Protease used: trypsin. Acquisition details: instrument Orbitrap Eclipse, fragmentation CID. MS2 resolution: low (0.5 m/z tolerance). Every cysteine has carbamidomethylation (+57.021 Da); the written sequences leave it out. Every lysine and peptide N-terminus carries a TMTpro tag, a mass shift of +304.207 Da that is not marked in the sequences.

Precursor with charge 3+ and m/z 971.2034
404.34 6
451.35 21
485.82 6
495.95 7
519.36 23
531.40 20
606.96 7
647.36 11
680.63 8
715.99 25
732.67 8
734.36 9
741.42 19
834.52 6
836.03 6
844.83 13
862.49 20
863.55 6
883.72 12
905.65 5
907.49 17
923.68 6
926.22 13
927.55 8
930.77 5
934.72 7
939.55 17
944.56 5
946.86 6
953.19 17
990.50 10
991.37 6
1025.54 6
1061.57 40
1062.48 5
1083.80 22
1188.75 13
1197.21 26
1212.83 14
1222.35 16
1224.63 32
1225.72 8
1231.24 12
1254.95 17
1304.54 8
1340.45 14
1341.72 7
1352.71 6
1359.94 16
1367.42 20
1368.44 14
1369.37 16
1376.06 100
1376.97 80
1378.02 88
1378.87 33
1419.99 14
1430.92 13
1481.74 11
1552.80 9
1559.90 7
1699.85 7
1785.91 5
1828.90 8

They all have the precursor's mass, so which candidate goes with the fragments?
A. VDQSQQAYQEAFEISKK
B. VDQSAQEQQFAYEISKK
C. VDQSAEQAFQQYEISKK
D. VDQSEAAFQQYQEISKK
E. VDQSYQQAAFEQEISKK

A, that is, VDQSQQAYQEAFEISKK.

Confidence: very high, 99%
What each peak is:
1061.57 b7
1224.63 b8
1197.21 y15++
715.99 y7++
519.36 b2
1083.80 y4
451.35 y1
862.49 b5
531.40 b7++
741.42 b10++
1254.95 y16++
1222.35 b16-H2O++
1359.94 y6
1212.83 y5
926.22 y10++
844.83 y9++
1430.92 y7
1231.24 b16++
883.72 y2
1481.74 b10
647.36 b3
990.50 b6
734.36 b4
1552.80 b11
680.63 y6++
1225.72 b8 iso1
1828.90 b13
606.96 y5++
1559.90 y8
1699.85 b12
991.37 b6 iso1
404.34 b1
863.55 b5 iso1
1025.54 y12++
485.82 y3++
1352.71 b9
834.52 a5
1062.48 b7 iso1